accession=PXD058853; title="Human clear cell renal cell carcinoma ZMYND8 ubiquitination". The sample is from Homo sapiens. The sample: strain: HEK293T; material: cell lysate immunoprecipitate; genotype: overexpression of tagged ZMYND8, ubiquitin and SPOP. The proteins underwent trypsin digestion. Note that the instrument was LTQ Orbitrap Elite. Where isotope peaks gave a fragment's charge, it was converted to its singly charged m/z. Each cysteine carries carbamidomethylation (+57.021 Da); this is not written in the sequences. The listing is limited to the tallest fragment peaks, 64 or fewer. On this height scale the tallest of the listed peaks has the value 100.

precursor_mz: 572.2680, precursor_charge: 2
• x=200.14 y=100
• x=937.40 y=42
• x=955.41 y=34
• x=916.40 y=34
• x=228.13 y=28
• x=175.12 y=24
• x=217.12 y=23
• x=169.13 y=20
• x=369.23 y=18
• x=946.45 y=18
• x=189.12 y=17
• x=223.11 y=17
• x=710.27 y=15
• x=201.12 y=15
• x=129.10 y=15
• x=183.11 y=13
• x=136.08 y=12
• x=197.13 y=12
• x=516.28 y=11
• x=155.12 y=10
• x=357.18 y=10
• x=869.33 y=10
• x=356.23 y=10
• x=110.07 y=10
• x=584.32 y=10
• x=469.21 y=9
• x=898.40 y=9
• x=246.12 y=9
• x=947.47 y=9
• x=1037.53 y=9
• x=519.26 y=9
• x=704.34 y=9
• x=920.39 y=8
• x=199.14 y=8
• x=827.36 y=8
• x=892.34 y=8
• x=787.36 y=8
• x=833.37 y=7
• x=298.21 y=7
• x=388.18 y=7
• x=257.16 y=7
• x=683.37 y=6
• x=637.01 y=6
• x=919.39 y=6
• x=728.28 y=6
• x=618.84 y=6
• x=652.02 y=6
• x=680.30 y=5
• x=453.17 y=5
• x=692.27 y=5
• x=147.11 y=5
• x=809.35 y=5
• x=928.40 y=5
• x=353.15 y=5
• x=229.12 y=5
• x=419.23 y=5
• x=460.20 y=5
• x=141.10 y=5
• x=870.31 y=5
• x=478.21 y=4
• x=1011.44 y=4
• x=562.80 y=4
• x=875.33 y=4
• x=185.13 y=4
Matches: {"NLEEGHSSTVA": "possible"}
Measured neutral mass: 1142.521 Da
Fragment assignments: 189.12 (y2), 787.36 (y8), 916.40 (y9), 228.13 (b2), 357.18 (b3), 680.30 (b6), 955.41 (b9), 478.21 (b9++), 898.40 (y9-H2O), 937.40 (b9-H2O), 469.21 (b9-H2O++), 200.14 (a2), 453.17 (internal EEGH), 110.07 (imm H)